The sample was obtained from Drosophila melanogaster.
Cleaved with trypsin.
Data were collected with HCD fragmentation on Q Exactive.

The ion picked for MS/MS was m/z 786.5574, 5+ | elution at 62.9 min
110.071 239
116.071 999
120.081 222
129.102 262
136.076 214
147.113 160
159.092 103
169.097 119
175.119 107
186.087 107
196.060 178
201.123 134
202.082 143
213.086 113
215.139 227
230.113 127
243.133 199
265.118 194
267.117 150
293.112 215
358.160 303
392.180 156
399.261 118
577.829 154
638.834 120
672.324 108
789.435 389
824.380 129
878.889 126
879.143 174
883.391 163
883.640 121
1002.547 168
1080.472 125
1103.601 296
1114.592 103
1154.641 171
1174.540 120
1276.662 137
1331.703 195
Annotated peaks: y1 +P at 116.071 | y2 +N at 230.113 | b2 +EY at 293.112 | b3 +V at 392.180 | b11²⁺ at 672.324 | b18²⁺ at 1080.472 | y2-NH3 at 213.086 | a2 at 265.118 | H immonium at 110.071 | Y immonium at 136.076
Best hit: EYVLLHEN[Deamidated]SKEDQEDDDVHIKDEPHDAPTEVANP
Assignment confidence: 45%
Alternative assignments: anything else (55%)